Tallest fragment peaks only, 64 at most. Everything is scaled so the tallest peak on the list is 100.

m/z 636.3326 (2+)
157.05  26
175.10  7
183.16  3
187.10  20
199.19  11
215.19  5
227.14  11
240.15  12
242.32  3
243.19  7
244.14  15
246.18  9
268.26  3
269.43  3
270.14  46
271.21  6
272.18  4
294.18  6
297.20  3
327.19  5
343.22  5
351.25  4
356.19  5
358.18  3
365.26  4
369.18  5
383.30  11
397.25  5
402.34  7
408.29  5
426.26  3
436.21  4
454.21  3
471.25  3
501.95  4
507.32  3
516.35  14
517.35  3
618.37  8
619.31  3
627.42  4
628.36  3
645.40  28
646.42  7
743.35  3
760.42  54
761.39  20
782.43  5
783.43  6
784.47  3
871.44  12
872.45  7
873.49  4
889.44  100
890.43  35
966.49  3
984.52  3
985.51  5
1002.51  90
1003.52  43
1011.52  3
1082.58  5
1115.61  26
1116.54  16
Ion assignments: 157.05 is b_1, 175.10 is y_1, 242.32 is a_2, 246.18 is y_2, 270.14 is b_2, 327.19 is y_3-H2O, 365.26 is b_3-H2O, 383.30 is b_3, 402.34 is y_4, 501.95 is y_9^2, 516.35 is y_5, 517.35 is y_5+i, 645.40 is y_6, 646.42 is y_6+i, 743.35 is y_7-NH3, 760.42 is y_7, 761.39 is y_7+i, 871.44 is y_8-H2O, 889.44 is y_8, 890.43 is y_8+i, 984.52 is y_9-H2O, 985.51 is y_9-NH3, 1002.51 is y_9, 1003.52 is y_9+i, 1115.61 is y_10, 1116.54 is y_10+i
Proposed sequence: [+43.0058]-IILEDENGVAR, probability 0.75
Observed mass: 1270.651 Da

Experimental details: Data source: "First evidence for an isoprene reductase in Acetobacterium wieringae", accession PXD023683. The sample was digested using trypsin. Spectra were recorded on Orbitrap Fusion Lumos using HCD fragmentation. MS2 resolution: low (0.5 m/z tolerance).